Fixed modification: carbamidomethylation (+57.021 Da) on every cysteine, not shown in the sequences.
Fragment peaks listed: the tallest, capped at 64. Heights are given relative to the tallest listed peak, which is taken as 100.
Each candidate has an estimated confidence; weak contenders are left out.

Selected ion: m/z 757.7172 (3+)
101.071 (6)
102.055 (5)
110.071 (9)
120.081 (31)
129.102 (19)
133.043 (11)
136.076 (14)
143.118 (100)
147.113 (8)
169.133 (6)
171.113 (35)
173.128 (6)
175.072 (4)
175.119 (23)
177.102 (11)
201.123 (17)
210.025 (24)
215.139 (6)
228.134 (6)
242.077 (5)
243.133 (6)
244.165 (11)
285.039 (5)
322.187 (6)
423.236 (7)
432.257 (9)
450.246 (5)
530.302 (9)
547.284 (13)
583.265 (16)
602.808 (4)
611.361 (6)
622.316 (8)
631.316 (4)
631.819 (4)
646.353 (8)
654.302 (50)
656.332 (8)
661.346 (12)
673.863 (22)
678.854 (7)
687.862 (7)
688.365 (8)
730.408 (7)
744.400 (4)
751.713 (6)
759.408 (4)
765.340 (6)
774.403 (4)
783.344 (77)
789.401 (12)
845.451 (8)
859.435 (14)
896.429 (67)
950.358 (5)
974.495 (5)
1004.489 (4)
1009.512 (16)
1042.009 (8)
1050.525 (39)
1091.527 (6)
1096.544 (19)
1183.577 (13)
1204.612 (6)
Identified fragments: y1 at 175.119; y2 at 322.187; y3 at 423.236; y4 at 583.265; y5 at 654.302; y6 at 783.344; y7 at 896.429; y8 at 1009.512; y9 at 1096.544; y10 at 1183.577; y18^2 at 1050.525; b2 at 171.113; b3 at 228.134; b6 at 611.361; b8^2 at 450.246; b12^2 at 631.316; b13^2 at 687.862; b14^2 at 744.400; y6-H2O at 765.340; y18-NH3^2 at 1042.009; b12-H2O^2 at 622.316; b13-H2O^2 at 678.854; a2 at 143.118; parent-NH3^3 at 751.713; internal SL-CO at 173.128; internal SS at 175.072; internal SL at 201.123; internal LE-CO at 215.139; internal LE at 243.133; imm(E) at 102.055; imm(F) at 120.081; imm(C(cam)) at 133.043; b12^2 isotope at 631.819; b13^2 isotope at 688.365
Candidates:
1. AVGNLRKCSTSSLLEACTFR with an M+1 precursor 90%
Mods: only the fixed ones; Molecular formula: C94H160N30O31S2; Monoisotopic mass: 2269.1307 Da; Explained intensity: 70%; Bonds covered: 14 of 19; From protein: Serotransferrin (TF, P02787); Residues whose order the peaks leave open: A1-V2, N4-R6, K7-C8, S9-T10

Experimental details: Sample source (organism): Homo sapiens. Proteolytic enzyme: trypsin. Fragmentation mode: HCD.